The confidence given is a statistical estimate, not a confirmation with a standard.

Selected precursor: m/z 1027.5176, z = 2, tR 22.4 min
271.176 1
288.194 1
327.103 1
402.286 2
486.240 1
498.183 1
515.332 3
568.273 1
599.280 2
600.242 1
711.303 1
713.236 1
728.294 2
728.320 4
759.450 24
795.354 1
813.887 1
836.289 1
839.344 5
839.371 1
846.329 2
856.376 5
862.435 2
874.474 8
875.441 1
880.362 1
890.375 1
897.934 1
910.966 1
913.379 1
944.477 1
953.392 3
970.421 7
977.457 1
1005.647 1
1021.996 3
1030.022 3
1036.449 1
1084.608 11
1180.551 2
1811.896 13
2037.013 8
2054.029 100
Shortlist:
#1 IEQNNEQNPIDPFNIIR (confidence 0.99)
Formula: C89H140N26O30 | Calculated monoisotopic mass: 2053.0229 Da | Matched intensity: 81% | Backbone bonds with an ion: 8 of 16 | Protein match: Nucleoporin NUP84 (NUP84, P52891) | Precursor neutral mass: 2053.021 Da | Stretches of unproven order: I1-E2, Q3-N5, P9-I10, P12-F13, N14-R17
Assignments: 271.176 y2-NH3; 515.332 y4; 599.280 b5; 728.320 b6; 759.450 y6; 839.344 b7-NH3; 856.376 b7; 874.474 y7; 897.934 y15-NH3++; 953.392 b8-NH3; 970.421 b8; 1084.608 y9; 1180.551 b10; 1811.896 y15; 2054.029 parent

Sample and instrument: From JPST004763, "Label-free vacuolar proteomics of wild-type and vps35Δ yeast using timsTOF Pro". Taxon: Saccharomyces cerevisiae. Sample details: strain: BY4741; material: isolated vacuoles; genotype: vps35 deletion; time: stationary phase. Digestion enzyme: trypsin. These spectra were measured on timsTOF Pro.